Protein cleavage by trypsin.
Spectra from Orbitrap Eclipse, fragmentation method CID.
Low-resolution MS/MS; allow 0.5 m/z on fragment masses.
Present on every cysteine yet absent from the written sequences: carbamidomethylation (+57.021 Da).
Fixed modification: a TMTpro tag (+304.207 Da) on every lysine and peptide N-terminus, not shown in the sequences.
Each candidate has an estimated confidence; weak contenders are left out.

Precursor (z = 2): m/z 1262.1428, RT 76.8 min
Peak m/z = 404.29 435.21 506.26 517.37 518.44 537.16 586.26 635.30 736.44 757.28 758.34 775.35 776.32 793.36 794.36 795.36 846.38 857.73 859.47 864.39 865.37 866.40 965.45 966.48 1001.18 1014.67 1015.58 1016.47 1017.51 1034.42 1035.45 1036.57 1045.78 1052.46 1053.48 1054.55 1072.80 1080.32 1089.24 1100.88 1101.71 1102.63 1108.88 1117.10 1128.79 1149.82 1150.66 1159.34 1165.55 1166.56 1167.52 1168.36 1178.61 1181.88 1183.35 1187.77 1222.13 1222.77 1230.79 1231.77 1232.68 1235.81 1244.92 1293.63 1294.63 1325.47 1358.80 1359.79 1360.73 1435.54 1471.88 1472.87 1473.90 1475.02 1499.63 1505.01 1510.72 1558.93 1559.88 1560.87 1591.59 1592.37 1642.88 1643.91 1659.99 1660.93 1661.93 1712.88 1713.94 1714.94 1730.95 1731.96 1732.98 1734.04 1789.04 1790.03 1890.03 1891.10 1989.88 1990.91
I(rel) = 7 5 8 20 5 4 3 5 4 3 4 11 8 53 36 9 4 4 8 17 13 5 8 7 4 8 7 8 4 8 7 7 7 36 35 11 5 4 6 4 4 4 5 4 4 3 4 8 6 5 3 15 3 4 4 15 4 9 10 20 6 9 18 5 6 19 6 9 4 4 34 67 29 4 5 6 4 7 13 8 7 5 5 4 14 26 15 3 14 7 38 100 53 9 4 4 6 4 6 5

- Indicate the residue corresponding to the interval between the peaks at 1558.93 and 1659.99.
  The spacing comes out at 101.06. That corresponds to threonine (T), residue mass 101.05.

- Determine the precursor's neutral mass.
  2522.271 Da, calculated as (m/z − 1.00728) × 2.

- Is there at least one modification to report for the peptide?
  No modifications to list.

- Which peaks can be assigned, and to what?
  {"404.29": "b1", "435.21": "y5", "506.26": "y6", "517.37": "b2", "518.44": "b2 iso1", "635.30": "y7", "736.44": "y8", "775.35": "y9-H2O", "793.36": "y9", "846.38": "y10-H2O", "864.39": "y10", "965.45": "y11", "966.48": "y11 iso1", "1014.67": "b7", "1034.42": "y12-H2O", "1052.46": "y12", "1101.71": "b8", "1165.55": "y13", "1166.56": "y13 iso1", "1230.79": "b9", "1293.63": "y14", "1358.80": "b10", "1471.88": "b11", "1558.93": "b12", "1642.88": "b13-NH3", "1643.91": "b13-NH3 iso1", "1659.99": "b13", "1712.88": "b14-H2O", "1713.94": "b14-NH3", "1714.94": "b14-NH3 iso1", "1730.95": "b14", "1989.88": "y21-NH3", "1990.91": "y21-NH3 iso1"}

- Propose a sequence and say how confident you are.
  VIPATDLSEQISTAGTEASGTGN (confidence 99%)

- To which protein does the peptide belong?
  Glycogen phosphorylase, liver form (PYGL, P06737), residues 657 to 679.

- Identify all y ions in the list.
  y5, y6, y7, y8, y9, y10, y11, y12, y13 and y14.

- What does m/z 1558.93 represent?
  The peak at m/z 1558.93 is b12: the first 12 residues (VIPATDLSEQIS), charge 1+.

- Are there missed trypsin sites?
  Missed cleavages: none.